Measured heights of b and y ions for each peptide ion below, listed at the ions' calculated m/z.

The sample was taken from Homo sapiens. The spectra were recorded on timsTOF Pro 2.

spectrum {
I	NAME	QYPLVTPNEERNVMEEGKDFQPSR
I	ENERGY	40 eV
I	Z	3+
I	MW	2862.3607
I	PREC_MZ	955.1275
m/z	Intensität	Zuordnung
292.129	100	b2
467.741	73	y8++
601.334	28	b5
911.431	14	y15++
1063.517	43	y9
1132.024	33	y19++
1181.558	49	y20++
1286.627	40	y22++
}

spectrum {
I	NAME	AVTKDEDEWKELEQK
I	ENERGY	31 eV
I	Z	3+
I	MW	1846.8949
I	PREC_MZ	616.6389
m/z	Intensität	Zuordnung
258.145	16	b5++
259.153	27	y4++
272.160	28	b3
275.171	27	y2
387.721	40	y6++
400.255	5	b4
404.214	20	y3
480.761	78	y7++
515.282	27	b5
517.298	31	y4
545.282	15	y8++
602.796	23	y9++
644.325	20	b6
646.341	88	y5
666.309	5	b11++
667.317	34	y10++
722.851	30	b12++
724.831	37	y11++
759.352	34	b7
774.436	52	y6
787.373	39	b13++
788.878	29	y12++
839.402	100	y13++
851.402	7	b14++
888.395	25	b8
888.936	38	y14++
960.515	47	y7
1074.474	28	b9
1089.557	5	y8
1202.569	24	b10
1204.584	5	y9
1331.611	30	b11
1333.627	11	y10
1448.654	30	y11
}

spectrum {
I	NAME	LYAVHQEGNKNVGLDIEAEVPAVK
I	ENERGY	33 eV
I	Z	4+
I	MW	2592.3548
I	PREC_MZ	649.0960
m/z	Intensität	Zuordnung
317.218	42	y3
348.192	24	b3
414.271	100	y4
513.340	97	y5
570.793	37	b10++
584.319	14	b5
627.815	84	b11++
642.382	46	y6
677.349	44	b12++
713.419	78	y7
819.915	51	b15++
842.462	27	y8
898.442	22	b8
976.497	29	b18++
1070.573	28	y10
1140.580	21	b10
1254.623	23	b11
1353.691	15	b12
}

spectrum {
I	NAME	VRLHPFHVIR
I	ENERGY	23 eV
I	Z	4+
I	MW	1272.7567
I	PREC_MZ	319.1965
m/z	Intensität	Zuordnung
253.664	92	b4++
256.177	69	b2
288.203	51	y2
375.724	82	b6++
387.271	100	y3
506.320	85	b4
524.330	76	y4
671.399	75	y5
750.441	30	b6
}

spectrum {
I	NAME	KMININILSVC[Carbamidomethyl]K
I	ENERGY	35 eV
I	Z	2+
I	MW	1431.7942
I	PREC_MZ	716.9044
m/z	Intensität	Zuordnung
307.143	100	y2
406.212	62	y3
493.244	57	y4
600.354	73	b5
606.328	11	y5
714.397	25	b6
719.412	38	y6
833.455	13	y7
940.565	11	b8
946.539	30	y8
1060.582	56	y9
1126.665	11	b10
1173.666	44	y10
}

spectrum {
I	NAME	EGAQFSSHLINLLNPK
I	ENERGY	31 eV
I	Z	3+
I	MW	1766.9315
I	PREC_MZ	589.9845
m/z	Intensität	Zuordnung
244.166	50	y2
358.208	48	y3
471.293	17	y4
531.327	100	y9++
574.843	64	y10++
618.359	70	y11++
698.420	50	y6
755.922	64	y13++
811.504	26	y7
924.588	60	y8
1382.779	63	y12
}

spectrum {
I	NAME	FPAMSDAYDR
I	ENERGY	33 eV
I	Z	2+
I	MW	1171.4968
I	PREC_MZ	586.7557
m/z	Intensität	Zuordnung
245.128	54	b2
290.146	35	y2
316.166	62	b3
453.209	32	y3
524.246	92	y4
639.273	26	y5
726.305	83	y6
857.346	36	y7
928.383	100	y8
1025.436	56	y9
}

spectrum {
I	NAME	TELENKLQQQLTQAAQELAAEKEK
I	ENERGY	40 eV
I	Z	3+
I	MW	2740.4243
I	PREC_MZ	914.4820
m/z	Intensität	Zuordnung
276.155	33	y2
344.182	86	b3
404.250	42	y3
473.224	31	b4
523.280	22	y9++
533.293	40	y4
542.785	58	b9++
558.798	45	y10++
587.267	25	b5
594.317	23	y11++
604.330	60	y5
606.815	89	b10++
658.346	63	y12++
663.357	42	b11++
675.367	45	y6
708.870	49	y13++
713.880	67	b12++
715.362	35	b6
765.412	23	y14++
777.910	73	b13++
788.451	27	y7
813.428	23	b14++
828.446	40	b7
829.441	57	y15++
848.947	55	b15++
893.471	100	y16++
917.494	54	y8
956.505	21	b8
957.500	51	y17++
977.497	41	b17++
1014.042	62	y18++
1034.039	23	b18++
1045.552	25	y9
1069.558	23	b19++
1078.089	11	y19++
1084.563	35	b9
1116.589	52	y10
1135.111	33	y20++
1187.627	41	y11
1199.632	57	y21++
1212.622	25	b10
1256.174	25	y22++
1315.685	58	y12
1325.706	21	b11
1416.733	45	y13
1529.817	29	y14
1625.849	9	b14
}

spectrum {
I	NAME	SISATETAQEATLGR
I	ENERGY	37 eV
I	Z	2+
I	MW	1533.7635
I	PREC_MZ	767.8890
m/z	Intensität	Zuordnung
345.224	78	y3
359.193	19	b4
446.272	97	y4
460.240	31	b5
517.309	100	y5
589.283	34	b6
646.352	90	y6
690.330	31	b7
774.410	18	y7
845.448	39	y8
946.495	61	y9
1075.538	90	y10
1176.585	42	y11
1247.623	16	y12
1334.655	42	y13
}

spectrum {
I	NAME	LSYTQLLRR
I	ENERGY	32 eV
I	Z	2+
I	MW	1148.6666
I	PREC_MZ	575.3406
m/z	Intensität	Zuordnung
444.304	52	y3
465.234	59	b4
557.388	27	y4
593.293	27	b5
685.447	23	y5
786.494	62	y6
949.558	11	y7
975.562	100	b8
}